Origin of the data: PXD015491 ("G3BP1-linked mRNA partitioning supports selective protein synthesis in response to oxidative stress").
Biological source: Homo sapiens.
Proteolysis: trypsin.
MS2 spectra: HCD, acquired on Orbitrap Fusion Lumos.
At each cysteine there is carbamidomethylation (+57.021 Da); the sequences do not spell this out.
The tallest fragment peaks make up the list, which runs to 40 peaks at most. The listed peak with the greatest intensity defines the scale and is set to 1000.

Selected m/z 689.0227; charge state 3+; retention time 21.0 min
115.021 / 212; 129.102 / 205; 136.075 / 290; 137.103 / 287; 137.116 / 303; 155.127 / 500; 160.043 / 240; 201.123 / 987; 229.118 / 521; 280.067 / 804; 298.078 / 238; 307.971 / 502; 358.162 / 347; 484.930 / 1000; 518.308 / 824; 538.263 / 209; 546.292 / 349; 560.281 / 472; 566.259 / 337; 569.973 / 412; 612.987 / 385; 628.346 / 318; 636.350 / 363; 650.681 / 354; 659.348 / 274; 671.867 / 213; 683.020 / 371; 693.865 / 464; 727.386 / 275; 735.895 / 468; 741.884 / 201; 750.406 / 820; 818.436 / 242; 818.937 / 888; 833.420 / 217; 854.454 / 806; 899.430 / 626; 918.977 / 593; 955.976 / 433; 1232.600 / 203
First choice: DLEAHIDSANK[Label:13C(6)15N(2)]NR[Label:13C(6)15N(4)]DEAIK[Label:13C(6)15N(2)]
Confidence: very high, 99%
Modifications: a heavy SILAC label on K11, a heavy SILAC label on R13 and a heavy SILAC label on K18
Formula: C66[13C]18H139N19[15N]8O32
Explained intensity: 55%
Cleavages seen: 9 of 17
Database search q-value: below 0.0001
Source protein: Myosin-9 (MYH9, P35579)
Taxon: Homo sapiens
Residues the ladder does not order: S8-A16
Fragment ions:
115.021 / 212 (?); 129.102 / 205 (?); 136.075 / 290 (?); 137.103 / 287 (?); 137.116 / 303 (y1-H2O); 155.127 / 500 (y1); 160.043 / 240 (?); 201.123 / 987 (a2); 229.118 / 521 (b2); 280.067 / 804 (?); 298.078 / 238 (?); 307.971 / 502 (?); 358.162 / 347 (b3); 484.930 / 1000 (?); 518.308 / 824 (?); 538.263 / 209 (a5); 546.292 / 349 (?); 560.281 / 472 (?); 566.259 / 337 (b5); 569.973 / 412 (y15^3); 612.987 / 385 (y16^3); 628.346 / 318 (?); 636.350 / 363 (y11^2); 650.681 / 354 (y17^3); 659.348 / 274 (?); 671.867 / 213 (?); 683.020 / 371 (precursor-H2O^3); 693.865 / 464 (y12^2); 727.386 / 275 (?); 735.895 / 468 (?); 741.884 / 201 (?); 750.406 / 820 (y13^2); 818.436 / 242 (?); 818.937 / 888 (y14^2); 833.420 / 217 (?); 854.454 / 806 (y15^2); 899.430 / 626 (b16^2); 918.977 / 593 (y16^2); 955.976 / 433 (b17^2); 1232.600 / 203 (?)